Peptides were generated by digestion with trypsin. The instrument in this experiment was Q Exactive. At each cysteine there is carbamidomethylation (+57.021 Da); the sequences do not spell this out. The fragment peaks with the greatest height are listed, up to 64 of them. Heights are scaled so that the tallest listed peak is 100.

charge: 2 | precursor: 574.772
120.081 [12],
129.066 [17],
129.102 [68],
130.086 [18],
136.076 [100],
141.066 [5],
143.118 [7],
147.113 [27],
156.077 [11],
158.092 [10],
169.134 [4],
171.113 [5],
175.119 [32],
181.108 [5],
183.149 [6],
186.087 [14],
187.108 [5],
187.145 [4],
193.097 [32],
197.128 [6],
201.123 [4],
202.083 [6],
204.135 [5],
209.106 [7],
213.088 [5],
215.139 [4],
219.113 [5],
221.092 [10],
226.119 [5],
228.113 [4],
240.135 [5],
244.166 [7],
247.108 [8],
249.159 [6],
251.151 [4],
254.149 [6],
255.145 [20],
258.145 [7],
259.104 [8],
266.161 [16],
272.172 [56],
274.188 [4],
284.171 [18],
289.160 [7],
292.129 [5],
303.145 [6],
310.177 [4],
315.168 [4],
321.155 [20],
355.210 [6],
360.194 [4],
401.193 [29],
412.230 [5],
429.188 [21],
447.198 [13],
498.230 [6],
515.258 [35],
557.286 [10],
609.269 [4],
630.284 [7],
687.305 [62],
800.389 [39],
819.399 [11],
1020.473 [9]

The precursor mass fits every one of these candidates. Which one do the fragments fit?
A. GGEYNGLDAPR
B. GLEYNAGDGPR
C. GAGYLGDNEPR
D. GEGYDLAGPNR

C fits best. For the b and y ions, the match counts are 2 for A, 3 for B, 9 for C and 2 for D.

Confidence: high, 99%
Explained peaks:
* 129.066 = b2
* 136.076 = imm. Y
* 143.118 = int(LG-CO)
* 158.092 = a3
* 171.113 = int(LG)
* 175.119 = y1
* 186.087 = b3
* 193.097 = int(GY-CO)
* 221.092 = int(GY)
* 255.145 = y2-NH3
* 272.172 = y2
* 292.129 = int(AGY)
* 498.230 = y4-NH3
* 515.258 = y4
* 630.284 = y5
* 687.305 = y6
* 800.389 = y7
* 1020.473 = y9